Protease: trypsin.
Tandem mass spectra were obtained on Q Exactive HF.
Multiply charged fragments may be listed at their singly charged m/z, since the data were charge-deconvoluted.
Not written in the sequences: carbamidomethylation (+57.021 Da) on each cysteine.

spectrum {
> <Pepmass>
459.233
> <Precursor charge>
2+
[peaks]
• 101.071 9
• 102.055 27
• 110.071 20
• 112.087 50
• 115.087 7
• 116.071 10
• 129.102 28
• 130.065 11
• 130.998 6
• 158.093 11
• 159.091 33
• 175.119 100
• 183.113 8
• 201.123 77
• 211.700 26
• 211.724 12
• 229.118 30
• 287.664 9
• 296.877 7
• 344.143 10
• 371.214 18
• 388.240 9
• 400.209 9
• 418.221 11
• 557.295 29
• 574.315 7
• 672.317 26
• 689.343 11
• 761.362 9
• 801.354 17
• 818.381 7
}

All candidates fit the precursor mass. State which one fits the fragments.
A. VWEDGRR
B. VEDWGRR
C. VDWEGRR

B, which is VEDWGRR.

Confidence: near certain, 99%
Matched peaks: 175.119: y1, 201.123: a2, 112.087: immonium R-17, 159.091: immonium W, 229.118: b2, 557.295: y4-17, 102.055: immonium E, 672.317: y5-17, 371.214: y3-17, 801.354: y6-17, 689.343: y5, 158.093: y1-17, 344.143: b3, 388.240: y3, 287.664: y4^2+, 400.209: WGR internal, 574.315: y4, 818.381: y6